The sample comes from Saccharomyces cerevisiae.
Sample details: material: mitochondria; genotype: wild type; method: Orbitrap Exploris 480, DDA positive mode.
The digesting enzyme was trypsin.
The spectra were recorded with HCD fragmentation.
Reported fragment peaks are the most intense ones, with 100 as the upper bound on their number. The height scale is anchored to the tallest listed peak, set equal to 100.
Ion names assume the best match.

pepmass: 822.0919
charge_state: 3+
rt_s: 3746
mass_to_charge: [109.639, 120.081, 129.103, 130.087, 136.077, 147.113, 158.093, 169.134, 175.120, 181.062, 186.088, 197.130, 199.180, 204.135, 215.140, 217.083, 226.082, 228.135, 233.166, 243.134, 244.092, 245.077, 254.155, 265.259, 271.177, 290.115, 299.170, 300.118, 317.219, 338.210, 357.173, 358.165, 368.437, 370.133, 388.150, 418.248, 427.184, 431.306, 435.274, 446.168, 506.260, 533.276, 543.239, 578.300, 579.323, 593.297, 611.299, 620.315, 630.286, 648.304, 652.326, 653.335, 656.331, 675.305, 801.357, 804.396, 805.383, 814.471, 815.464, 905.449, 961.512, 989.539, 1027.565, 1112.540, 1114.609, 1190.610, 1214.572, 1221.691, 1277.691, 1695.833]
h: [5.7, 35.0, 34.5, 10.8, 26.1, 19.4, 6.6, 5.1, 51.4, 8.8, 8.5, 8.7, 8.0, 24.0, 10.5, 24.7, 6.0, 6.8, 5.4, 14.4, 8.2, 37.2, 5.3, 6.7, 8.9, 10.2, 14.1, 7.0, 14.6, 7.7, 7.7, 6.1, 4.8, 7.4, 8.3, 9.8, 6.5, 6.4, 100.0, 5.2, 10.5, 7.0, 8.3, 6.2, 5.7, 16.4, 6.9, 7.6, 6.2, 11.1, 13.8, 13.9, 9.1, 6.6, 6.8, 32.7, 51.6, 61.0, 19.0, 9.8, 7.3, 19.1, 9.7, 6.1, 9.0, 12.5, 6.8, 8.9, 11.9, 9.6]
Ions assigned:
| m/z | ion |
|---|---|
| 147.113 | y1 +K |
| 814.471 | y7 |
| 1027.565 | y9 +NV |
| 1114.609 | y10 +S |
| 1277.691 | y11 +Y |
| 1695.833 | y15 |
| 961.512 | y17++ +LL |
| 245.077 | b2 +DE |
| 358.165 | b3 +L |
| 543.239 | b5 +NA |
| 656.331 | b6 +L |
| 129.103 | y1-H2O |
| 130.087 | y1-NH3 |
| 217.083 | a2 |
| 299.170 | internal LNA |
| 427.184 | internal PVN[+0.9840]D |
| 136.077 | Y immonium |
ID: DELNALLTTSEYSNVPVN[+0.9840]DIKK, probability 80%
Precursor neutral mass: 2463.254 Da